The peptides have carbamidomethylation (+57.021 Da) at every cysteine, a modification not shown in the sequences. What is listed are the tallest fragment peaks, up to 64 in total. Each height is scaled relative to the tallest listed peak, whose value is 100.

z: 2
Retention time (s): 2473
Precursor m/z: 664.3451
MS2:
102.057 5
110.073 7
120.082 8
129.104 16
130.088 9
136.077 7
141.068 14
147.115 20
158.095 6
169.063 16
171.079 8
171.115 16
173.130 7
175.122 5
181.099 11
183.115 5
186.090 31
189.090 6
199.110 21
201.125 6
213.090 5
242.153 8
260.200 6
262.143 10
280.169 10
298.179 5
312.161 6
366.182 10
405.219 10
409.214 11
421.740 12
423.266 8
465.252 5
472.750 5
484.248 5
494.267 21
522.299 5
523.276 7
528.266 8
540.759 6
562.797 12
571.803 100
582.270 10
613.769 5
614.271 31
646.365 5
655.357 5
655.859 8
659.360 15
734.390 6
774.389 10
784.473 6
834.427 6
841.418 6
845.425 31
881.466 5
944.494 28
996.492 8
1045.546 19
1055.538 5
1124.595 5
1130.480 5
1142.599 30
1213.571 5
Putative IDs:
* ANPTVADHLFDK [0.99]
PTMs: none | Matched intensity: 67% | Cleavages seen: 10 of 11 | Source protein: Pyruvate:ferredoxin (Flavodoxin) oxidoreductase (nifJ, A0AAW9JV02) | Residues: 1145-1156 | Protein's organism: Carnobacterium maltaromaticum | Neutral mass: 1326.676 Da | Order taken from the database: A1-N2
Ion assignments: H immonium (110.073) | F immonium (120.082) | y1-H2O (129.104) | y1-NH3 (130.088) | y1 (147.115) | a2 (158.095) | b2-NH3 (169.063) | internal VA (171.115) | internal TV-CO (173.130) | internal PT-H2O (181.099) | internal TV-H2O (183.115) | b2 (186.090) | internal PT (199.110) | internal TV (201.125) | y2 (262.143) | internal PTV-H2O (280.169) | internal PTV (298.179) | b4-H2O (366.182) | y3 (409.214) | b5-H2O (465.252) | y8^2 (472.750) | internal PTVAD (484.248) | y4 (522.299) | y9^2 (523.276) | y10-H2O^2 (562.797) | y10^2 (571.803) | y5 (659.360) | y6 (774.389) | y7 (845.425) | y8 (944.494) | y9 (1045.546) | y10-H2O (1124.595) | y10 (1142.599)

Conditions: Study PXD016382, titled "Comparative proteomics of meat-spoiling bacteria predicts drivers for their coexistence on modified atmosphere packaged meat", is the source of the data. Recorded for this sample: material: bacterial cells; medium: meat simulation medium; time: exponential growth phase. For digestion, trypsin was used. How were the spectra acquired? On Q Exactive HF-X, using HCD.